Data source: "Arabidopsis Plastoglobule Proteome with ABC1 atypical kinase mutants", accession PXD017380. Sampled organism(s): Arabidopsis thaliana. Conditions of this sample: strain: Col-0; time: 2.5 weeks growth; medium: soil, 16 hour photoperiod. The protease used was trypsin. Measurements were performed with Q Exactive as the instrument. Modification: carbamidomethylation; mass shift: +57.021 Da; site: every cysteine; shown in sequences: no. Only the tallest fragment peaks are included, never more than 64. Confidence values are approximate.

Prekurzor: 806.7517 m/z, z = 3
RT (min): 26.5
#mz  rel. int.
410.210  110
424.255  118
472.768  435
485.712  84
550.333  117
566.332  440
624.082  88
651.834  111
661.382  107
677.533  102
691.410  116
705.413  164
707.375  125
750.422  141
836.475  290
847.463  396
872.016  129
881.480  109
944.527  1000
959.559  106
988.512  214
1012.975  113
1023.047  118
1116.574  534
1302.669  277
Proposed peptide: [Formyl]-EPQKPVPPSQPSSSPPPSPPPQK, doubtful
Explained peaks:
mz,ion
944.527,y9
1116.574,b10
566.332,y5
472.768,y9++
847.463,y8
1302.669,y13
988.512,b9
750.422,y7
707.375,b6
550.333,PQKPV internal
651.834,y13++